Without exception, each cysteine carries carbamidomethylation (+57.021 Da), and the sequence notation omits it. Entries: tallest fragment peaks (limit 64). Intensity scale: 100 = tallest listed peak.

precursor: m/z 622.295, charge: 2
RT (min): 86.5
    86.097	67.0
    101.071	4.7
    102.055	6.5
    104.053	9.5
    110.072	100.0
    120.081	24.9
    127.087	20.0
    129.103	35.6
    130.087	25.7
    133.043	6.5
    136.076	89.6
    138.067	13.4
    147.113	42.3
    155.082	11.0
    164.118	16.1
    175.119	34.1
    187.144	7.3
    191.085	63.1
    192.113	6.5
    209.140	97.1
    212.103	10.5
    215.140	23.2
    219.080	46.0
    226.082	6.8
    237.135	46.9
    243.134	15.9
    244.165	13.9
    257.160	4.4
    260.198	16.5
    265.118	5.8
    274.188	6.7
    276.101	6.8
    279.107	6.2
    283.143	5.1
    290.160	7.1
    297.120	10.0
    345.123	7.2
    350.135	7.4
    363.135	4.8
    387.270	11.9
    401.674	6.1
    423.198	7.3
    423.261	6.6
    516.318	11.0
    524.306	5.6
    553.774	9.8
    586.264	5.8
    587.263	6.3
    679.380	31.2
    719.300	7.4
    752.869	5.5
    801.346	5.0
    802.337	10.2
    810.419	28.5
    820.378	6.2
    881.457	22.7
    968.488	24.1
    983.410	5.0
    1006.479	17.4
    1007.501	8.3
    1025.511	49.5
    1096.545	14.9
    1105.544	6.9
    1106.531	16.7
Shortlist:
#1 M[Oxidation]AGSAMYELVR (99%)
PTMs: oxidation on M1
Elemental formula: C52H86N14O17S2
Calculated monoisotopic mass: 1242.5737 Da
Matched intensity: 48%
Bond coverage: 10 of 10
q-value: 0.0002
Protein: V-type proton ATPase catalytic subunit A (vha-13, Q9XW92)
Position in protein: 23-33
Species: Caenorhabditis elegans
Observed mass: 1242.575 Da
Order taken from the database: none
Interpreted peaks: y1 at 175.119, y2 at 274.188, y3 at 387.270, y4 at 516.318, y5 at 679.380, y6 at 810.419, y7 at 881.457, y8 at 968.488, y9 at 1025.511, y10 at 1096.545, b2 at 219.080, b3 at 276.101, b4 at 363.135, y2-NH3 at 257.160, y9-H2O at 1007.501, b2-CH4SO at 155.082, b3-CH4SO at 212.103, b4-H2O at 345.123, a2 at 191.085, internal-EL-CO at 215.140, internal-EL at 243.134, imm. L/I at 86.097, imm. E at 102.055, imm. M at 104.053, imm. Y at 136.076
Probable co-eluting peptide: HVADYMTYLK [z=2] - y1 at 147.113, b2 at 237.135, y2 at 260.198, b4 at 423.198, y3 at 423.261, y4 at 524.306, b5 at 586.264

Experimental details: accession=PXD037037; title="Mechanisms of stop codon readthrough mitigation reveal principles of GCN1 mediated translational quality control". Organisms in this study: Caenorhabditis elegans and Homo sapiens. Enzymatic digestion was performed using trypsin. Peptides were fragmented with HCD and the spectra were recorded on Q Exactive HF.